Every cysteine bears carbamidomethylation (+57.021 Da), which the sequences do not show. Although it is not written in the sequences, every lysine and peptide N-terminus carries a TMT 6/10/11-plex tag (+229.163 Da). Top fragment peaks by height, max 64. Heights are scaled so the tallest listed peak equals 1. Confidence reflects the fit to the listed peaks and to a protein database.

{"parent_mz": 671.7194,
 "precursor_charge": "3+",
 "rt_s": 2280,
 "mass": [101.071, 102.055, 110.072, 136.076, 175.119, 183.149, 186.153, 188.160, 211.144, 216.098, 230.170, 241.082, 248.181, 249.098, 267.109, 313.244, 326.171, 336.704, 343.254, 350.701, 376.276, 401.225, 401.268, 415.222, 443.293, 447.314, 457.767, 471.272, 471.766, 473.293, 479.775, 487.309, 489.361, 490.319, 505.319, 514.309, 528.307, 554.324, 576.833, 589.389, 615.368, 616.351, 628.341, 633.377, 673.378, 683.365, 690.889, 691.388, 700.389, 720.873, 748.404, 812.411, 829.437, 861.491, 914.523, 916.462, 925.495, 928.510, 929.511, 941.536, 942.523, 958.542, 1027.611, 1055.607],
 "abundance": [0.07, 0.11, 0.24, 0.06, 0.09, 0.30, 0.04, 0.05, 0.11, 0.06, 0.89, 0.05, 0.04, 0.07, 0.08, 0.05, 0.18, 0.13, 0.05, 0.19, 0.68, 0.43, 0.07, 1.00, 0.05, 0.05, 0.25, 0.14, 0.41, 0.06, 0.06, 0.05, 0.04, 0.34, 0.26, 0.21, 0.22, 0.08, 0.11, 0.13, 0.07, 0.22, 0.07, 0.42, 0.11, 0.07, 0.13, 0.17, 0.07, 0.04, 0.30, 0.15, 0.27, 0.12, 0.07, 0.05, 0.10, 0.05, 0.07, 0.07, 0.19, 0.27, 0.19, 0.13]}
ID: GRQEEILPLDQEK
Confidence: secure, 99%
Theoretical neutral mass: 2012.1308 Da
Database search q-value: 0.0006
Species: Mus musculus
Order not shown by the fragments: G1-R2, Q3-E4
Interpreted peaks: {"immonium Q": 101.071, "immonium E": 102.055, "internal LP-CO": 183.149, "internal LP": 211.144, "intact tag": 230.170, "internal PLD": 326.171, "b4^2+": 350.701, "y1": 376.276, "b5^2+": 415.222, "b2": 443.293, "b6^2+": 471.766, "y6^2+": 479.775, "y2-H2O": 487.309, "y2": 505.319, "b7^2+": 528.307, "b3-NH3": 554.324, "b8^2+": 576.833, "y3-H2O": 615.368, "y3-NH3": 616.351, "y3": 633.377, "b4-NH3": 683.365, "b10^2+": 690.889, "b10^2+ M+1": 691.388, "b4": 700.389, "y4": 748.404, "b5-NH3": 812.411, "b5": 829.437, "y5": 861.491, "a6": 914.523, "b6-NH3": 925.495, "b6": 942.523, "y6": 958.542, "a7": 1027.611, "b7": 1055.607}

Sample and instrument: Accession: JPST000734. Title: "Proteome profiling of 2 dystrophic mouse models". The specimen is from Mus musculus. Sample conditions: strain: C57BL/6 background; material: tibialis anterior muscle; health: mixed: healthy and Duchenne muscular dystrophy models; time: 16 weeks of age; multiplexed genotypes: wild type, mdx, mdx52 (3 mice each); fraction: IEF fraction 45. Proteolysis: trypsin. Mass spectrometer: Q Exactive. Fragmentation method: HCD.